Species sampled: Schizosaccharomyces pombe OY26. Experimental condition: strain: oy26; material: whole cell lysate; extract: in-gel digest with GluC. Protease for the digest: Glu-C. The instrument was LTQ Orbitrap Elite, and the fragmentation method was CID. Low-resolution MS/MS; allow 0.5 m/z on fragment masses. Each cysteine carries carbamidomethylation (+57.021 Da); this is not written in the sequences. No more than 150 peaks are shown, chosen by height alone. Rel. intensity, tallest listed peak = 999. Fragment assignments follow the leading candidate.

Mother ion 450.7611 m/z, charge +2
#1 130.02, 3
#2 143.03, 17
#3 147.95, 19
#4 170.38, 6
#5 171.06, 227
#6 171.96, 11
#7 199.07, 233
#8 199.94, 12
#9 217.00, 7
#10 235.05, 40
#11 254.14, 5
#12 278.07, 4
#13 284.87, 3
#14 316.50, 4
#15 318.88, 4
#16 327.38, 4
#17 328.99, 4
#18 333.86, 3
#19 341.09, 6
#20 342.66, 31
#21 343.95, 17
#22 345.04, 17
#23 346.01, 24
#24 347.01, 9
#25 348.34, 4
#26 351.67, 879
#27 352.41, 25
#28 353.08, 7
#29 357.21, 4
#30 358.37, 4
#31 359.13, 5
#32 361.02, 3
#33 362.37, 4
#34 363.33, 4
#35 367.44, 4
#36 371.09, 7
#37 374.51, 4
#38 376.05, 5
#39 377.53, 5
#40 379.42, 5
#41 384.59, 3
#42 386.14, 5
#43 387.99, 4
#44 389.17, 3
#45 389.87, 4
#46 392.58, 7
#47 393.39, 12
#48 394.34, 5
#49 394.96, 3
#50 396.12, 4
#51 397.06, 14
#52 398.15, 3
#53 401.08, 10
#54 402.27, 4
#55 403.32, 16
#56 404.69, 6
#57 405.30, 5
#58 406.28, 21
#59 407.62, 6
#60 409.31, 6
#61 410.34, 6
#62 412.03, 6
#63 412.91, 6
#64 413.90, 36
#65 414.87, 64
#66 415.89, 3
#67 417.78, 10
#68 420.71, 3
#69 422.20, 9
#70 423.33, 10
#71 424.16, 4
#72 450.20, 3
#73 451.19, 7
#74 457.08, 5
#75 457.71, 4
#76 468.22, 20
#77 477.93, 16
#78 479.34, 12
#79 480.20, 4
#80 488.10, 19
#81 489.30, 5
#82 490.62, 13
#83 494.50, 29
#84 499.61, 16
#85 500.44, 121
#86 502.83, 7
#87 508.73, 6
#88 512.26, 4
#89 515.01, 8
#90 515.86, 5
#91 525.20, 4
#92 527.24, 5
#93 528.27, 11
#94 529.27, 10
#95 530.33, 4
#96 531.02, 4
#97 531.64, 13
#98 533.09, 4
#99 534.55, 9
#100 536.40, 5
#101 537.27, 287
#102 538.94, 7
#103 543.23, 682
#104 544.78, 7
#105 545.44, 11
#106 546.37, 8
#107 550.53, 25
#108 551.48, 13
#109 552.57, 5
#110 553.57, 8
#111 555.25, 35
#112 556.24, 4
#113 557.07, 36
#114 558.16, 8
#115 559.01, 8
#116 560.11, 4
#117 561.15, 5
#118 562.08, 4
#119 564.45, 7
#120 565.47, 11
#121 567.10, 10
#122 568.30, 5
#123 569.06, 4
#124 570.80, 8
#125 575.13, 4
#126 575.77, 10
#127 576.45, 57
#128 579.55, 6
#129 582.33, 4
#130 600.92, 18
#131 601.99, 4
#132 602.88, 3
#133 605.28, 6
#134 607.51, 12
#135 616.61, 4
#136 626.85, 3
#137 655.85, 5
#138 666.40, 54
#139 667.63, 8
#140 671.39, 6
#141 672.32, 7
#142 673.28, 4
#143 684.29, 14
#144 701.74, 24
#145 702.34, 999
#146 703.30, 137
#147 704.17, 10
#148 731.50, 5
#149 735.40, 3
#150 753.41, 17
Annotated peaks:
mz,ion
235.05,y2 +SE
702.34,y6
351.67,y6^2
199.07,b2 +VV
666.40,b6
342.66,y6-H2O^2
171.06,a2
703.30,y6 isotope
Shortlist:
1) VVPRTISE, almost certain, 99%
Precursor mass error: +0.0 ppm
Matched intensity: 52%
Bond coverage: 2 of 7
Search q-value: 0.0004
Neutral mass: 899.508 Da